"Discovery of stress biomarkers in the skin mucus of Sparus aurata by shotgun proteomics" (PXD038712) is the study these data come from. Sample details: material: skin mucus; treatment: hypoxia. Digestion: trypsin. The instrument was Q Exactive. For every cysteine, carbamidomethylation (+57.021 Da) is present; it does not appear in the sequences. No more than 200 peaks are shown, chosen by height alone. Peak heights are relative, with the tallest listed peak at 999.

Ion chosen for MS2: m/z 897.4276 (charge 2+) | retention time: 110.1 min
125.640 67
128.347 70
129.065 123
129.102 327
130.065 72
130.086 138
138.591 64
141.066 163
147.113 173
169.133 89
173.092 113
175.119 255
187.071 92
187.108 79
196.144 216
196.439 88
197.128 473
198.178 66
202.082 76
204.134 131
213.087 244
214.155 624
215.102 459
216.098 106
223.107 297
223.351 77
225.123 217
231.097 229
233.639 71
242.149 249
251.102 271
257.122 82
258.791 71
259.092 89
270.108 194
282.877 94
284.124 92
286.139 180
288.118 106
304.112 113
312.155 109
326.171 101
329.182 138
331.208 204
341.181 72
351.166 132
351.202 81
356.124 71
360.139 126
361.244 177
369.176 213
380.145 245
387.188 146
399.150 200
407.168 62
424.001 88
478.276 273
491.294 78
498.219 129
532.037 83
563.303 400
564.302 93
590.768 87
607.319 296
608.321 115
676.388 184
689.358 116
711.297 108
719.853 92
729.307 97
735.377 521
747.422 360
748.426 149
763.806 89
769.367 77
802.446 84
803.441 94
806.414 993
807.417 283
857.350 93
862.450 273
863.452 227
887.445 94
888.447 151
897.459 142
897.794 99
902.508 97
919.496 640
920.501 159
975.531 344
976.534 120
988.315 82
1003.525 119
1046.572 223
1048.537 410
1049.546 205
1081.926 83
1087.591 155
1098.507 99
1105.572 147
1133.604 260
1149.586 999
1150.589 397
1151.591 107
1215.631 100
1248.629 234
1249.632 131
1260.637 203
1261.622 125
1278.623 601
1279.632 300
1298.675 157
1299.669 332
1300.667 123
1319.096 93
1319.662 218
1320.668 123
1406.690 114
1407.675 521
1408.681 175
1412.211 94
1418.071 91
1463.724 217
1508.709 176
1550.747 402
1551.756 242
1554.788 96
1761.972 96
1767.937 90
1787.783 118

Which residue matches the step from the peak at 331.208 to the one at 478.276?
The spacing of 147.068 matches phenylalanine (F), whose residue mass is 147.068.

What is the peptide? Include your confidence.
VDATEETELAQEFGVR - 99%

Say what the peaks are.
175.119 y(1), 331.208 y(3), 478.276 y(4), 607.319 y(5), 735.377 y(6), 806.414 y(7), 919.496 y(8), 1048.537 y(9), 1149.586 y(10), 1278.623 y(11), 1407.675 y(12), 1508.709 y(13), 215.102 b(2), 286.139 b(3), 387.188 b(4), 369.176 b(4)-H2O, 498.219 b(5)-H2O, 857.350 b(8)-H2O, 187.108 a(2), 270.108 DAT-H2O internal, 288.118 DAT internal, 360.139 TEE internal, 608.321 y(5) M+1, 807.417 y(7) M+1, 920.501 y(8) M+1, 1049.546 y(9) M+1, 1150.589 y(10) M+1, 1151.591 y(10) M+2, 1279.632 y(11) M+1, 1408.681 y(12) M+1
Apparently also in the isolation window: QLSGGTDSALDALSDTLK (2+, m/z 896.45): 147.113 y(1), 242.149 b(2), 329.182 b(3), 361.244 y(3), 563.303 y(5), 676.388 y(6), 747.422 y(7), 862.450 y(8), 975.531 y(9), 1046.572 y(10), 1133.604 y(11), 1248.629 y(12), 1406.690 y(14), 1463.724 y(15), 1550.747 y(16)